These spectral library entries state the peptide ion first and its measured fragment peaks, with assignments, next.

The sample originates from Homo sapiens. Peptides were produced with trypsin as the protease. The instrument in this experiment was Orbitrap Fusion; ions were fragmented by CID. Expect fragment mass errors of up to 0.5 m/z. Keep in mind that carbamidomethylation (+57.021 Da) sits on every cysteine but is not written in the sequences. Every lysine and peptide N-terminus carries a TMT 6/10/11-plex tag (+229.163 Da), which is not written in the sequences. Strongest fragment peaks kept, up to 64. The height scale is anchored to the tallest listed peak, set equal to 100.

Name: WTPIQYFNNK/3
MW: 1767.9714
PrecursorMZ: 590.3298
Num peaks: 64
230.12 11
364.23 8 b4(2+)
376.19 50 y1
377.14 8 y1 iso1
424.46 7
428.31 15 b5(2+)
457.71 15 y5(2+)
473.27 7 y2-NH3
489.29 18 a2
490.24 27 y2
491.32 14
497.47 19
509.23 8
509.86 55 b6(2+)
513.45 11
517.31 7 b2
525.10 11
529.42 11
539.43 7
540.77 24
546.40 7
547.31 7
554.48 23
560.41 7
569.36 11
570.18 8
572.39 74
574.99 18
576.03 24
577.01 7
578.61 22
579.36 11
580.71 10
581.56 14
582.87 36
583.53 18 b7(2+)
584.54 100 parent-H2O(3+)
596.15 7
597.49 9
604.33 44 y3
605.33 31
631.92 17
633.90 9
635.10 8
639.53 8
640.62 18 b8(2+)
661.43 16
676.35 13
688.65 21
689.45 12
697.22 23 b9(2+)
713.92 12
727.36 13 b4
734.15 8
735.16 8
751.37 10 y4
797.96 13
806.63 19
807.59 23
832.40 10
855.44 23 b5
856.41 7 b5 iso1
1018.48 15 b6
1024.53 7
ID confidence: 0.99